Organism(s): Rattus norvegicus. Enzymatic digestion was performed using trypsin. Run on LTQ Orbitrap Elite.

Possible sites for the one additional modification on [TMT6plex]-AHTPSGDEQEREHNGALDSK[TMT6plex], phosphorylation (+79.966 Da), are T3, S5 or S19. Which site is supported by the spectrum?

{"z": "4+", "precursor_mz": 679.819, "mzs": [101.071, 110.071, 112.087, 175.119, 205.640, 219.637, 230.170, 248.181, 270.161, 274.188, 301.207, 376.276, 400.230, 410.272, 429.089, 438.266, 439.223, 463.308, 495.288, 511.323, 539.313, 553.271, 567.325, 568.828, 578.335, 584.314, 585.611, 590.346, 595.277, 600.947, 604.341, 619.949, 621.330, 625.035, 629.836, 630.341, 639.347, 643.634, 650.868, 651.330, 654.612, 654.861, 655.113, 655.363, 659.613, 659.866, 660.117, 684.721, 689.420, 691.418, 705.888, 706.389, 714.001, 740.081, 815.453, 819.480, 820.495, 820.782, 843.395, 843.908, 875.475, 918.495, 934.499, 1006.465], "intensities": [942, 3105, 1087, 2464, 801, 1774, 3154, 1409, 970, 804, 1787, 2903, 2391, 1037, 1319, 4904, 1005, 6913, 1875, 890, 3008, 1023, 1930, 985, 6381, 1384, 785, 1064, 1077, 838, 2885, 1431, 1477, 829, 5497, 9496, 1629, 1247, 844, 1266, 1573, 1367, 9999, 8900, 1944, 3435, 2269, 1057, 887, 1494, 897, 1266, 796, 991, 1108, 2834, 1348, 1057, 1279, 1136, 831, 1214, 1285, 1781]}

S5 bears the modification, and the peptide is [TMT6plex]-AHTPS[Phospho]GDEQEREHNGALDSK[TMT6plex]. Ion(s) b3^2 at 270.161 and b3 at 539.313: match for S5, no match for T3. Localization to S5 is in line with y2 at 463.308, y3 at 578.335 and y6 at 819.480; localization to S19 is not.

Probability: 90%
Peak identities:
- Imm-Q, 101.071
- Imm-H, 110.071
- Imm-R-17, 112.087
- b2^2, 219.637
- intact tag, 230.170
- b3^2, 270.161
- b1, 301.207
- y1, 376.276
- a2, 410.272
- b2, 438.266
- b7-98^2, 439.223
- y2, 463.308
- a3, 511.323
- b3, 539.313
- y3, 578.335
- y4, 691.418
- y6, 819.480
- b13-98^2, 843.395